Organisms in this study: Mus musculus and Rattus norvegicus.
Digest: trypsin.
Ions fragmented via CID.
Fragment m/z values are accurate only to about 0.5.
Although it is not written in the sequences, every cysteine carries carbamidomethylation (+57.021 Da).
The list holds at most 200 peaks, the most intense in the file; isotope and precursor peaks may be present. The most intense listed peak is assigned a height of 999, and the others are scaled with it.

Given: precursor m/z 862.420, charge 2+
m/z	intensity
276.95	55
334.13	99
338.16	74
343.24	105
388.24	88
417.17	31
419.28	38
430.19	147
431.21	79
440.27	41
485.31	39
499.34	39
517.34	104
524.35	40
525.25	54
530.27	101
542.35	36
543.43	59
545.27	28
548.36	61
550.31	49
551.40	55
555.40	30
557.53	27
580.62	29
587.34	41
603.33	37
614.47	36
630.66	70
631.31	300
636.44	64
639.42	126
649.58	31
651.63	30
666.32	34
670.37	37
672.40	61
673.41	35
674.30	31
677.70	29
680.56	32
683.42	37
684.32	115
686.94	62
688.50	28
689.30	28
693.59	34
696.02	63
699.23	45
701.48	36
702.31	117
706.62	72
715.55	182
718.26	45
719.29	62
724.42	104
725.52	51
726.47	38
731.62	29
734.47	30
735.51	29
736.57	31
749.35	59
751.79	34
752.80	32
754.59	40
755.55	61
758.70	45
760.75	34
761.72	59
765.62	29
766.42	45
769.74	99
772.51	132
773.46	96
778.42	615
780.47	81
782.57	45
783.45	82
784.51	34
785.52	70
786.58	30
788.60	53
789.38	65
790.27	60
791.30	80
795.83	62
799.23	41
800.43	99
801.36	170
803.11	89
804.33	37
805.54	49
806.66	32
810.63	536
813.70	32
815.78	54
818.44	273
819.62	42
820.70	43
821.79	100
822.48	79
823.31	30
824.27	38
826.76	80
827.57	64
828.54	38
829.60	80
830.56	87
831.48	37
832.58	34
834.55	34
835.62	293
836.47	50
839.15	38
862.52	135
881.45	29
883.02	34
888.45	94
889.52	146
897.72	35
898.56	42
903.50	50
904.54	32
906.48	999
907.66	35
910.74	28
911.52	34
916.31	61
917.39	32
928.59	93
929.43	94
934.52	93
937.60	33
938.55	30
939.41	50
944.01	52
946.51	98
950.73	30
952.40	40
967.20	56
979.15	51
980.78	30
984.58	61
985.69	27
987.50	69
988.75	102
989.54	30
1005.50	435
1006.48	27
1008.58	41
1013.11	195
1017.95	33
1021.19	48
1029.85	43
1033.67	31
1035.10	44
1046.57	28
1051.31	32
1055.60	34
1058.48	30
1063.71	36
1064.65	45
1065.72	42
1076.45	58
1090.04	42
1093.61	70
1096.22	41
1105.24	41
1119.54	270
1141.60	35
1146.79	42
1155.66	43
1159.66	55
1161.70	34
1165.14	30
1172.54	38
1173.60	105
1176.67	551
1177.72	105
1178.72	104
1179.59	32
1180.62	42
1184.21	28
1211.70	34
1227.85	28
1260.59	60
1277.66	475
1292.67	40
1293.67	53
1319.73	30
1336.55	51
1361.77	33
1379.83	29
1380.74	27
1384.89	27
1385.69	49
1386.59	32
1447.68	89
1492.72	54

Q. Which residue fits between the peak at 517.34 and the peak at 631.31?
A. Taking the difference yields 113.97, in agreement with asparagine (N), residue mass 114.04.

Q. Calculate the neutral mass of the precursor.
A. 1722.825 Da [(m/z − 1.00728) × 2].

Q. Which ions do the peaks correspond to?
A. y3 at 388.24, y4 at 517.34, y5 at 631.31, y6 at 778.42, y7 at 906.48, y8 at 1005.50, y9 at 1119.54, y10 at 1176.67, y11 at 1277.66, y11++ at 639.42, y13 at 1447.68, y13++ at 724.42, b3 at 334.13, b5 at 548.36, b7 at 719.29, b8 at 818.44, b9 at 946.51, b10 at 1093.61, b12 at 1336.55, b13 at 1492.72, y7-H2O at 888.45, y7-NH3 at 889.52, y8-H2O at 987.50, y13-H2O++ at 715.55, b4-NH3 at 430.19, b5-H2O at 530.27, b6-H2O at 587.34, b7-NH3 at 702.31, b8-H2O at 800.43, b8-NH3 at 801.36, b9-NH3 at 929.43, a4 at 419.28, b8 13C at 819.62, y7 13C at 907.66, y8 13C at 1006.48, y10 13C at 1177.72

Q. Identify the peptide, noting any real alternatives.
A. FEGLTGNVQFNEK[+27.9949]GR [0.90]

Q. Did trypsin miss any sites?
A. Count: 0.